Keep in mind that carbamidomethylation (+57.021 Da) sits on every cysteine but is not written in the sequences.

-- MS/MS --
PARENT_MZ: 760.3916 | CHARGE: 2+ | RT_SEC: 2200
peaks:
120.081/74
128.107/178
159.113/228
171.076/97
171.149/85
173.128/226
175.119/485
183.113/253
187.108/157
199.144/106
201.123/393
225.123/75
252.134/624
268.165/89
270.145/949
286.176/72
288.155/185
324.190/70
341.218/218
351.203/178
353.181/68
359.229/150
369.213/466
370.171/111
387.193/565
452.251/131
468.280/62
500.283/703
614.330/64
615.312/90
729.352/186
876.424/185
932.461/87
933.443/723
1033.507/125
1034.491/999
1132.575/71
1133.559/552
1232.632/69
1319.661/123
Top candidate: VTSVVTGFNN(+0.98)LPDR - 90%; or VTSVVTGFN(+0.98)NLPDR - 10%
Same sequence; the site is what is uncertain.
Mods: deamidation on N10; Theoretical neutral mass: 1518.7678 Da; Share of listed intensity explained: 74%; Source protein: N-acetyllactosaminide beta-1,3-N-acetylglucosaminyltransferase 2 (B3GNT2, Q9NY97); Species: Homo sapiens
Fragment assignments, assuming the first:
  120.08 imm(F)
  159.11 internal SV-CO
  171.15 internal VV-CO
  173.13 a2
  175.12 y1
  183.11 b2-H2O
  187.11 internal SV
  199.14 internal VV
  201.12 b2
  268.17 internal SVV-H2O
  270.15 b3-H2O
  286.18 internal SVV
  288.16 b3
  369.21 b4-H2O
  370.17 y3-NH3
  468.28 b5-H2O
  500.28 y4
  615.31 y5
  729.35 y6
  876.42 y7
  933.44 y8
  1034.49 y9
  1133.56 y10
  1232.63 y11
  1319.66 y12

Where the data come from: The sample comes from Homo sapiens. The peptides come from proteins digested with trypsin. Fragmentation used: HCD.